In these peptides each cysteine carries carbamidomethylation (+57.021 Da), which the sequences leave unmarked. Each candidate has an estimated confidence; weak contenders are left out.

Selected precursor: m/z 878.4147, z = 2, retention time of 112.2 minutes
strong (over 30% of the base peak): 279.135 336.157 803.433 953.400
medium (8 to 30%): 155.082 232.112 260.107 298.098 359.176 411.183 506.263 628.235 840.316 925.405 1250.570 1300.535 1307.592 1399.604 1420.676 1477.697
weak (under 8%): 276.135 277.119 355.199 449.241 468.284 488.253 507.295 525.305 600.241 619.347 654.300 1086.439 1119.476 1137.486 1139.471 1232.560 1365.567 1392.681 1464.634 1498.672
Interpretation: CHIGCPDIPSLGLGPY
Confidence: almost certain, 99%
Calculated mass: 1754.8120 Da | Share of listed intensity explained: 84% | Bond coverage: 10 of 15 | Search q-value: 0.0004 | Neutral mass: 1754.815 Da | Residues the ladder does not order: C1-H2, G4-C5, P6-D7, P9-S10, P15-Y16
Fragment assignments: 155.082: int(GP), 279.135: y2, 298.098: b2, 336.157: y3, 355.199: int(PSLG), 411.183: b3, 449.241: y4, 468.284: int(PSLGL), 506.263: y5, 525.305: int(PSLGLG), 600.241: a5, 619.347: y6, 628.235: b5, 654.300: b12^2+, 803.433: y8, 840.316: b7, 925.405: a8, 953.400: b8, 1119.476: b10-H2O, 1137.486: b10, 1232.560: b11-H2O, 1250.570: b11, 1307.592: b12, 1392.681: a13, 1420.676: b13, 1477.697: b14

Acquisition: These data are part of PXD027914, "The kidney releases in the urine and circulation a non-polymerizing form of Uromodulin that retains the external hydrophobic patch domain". Biological source: Homo sapiens. Sample details: method: Orbitrap Fusion Lumos, chymotrypsin digest, EThcD. Protease: chymotrypsin. Fragmentation type: HCD.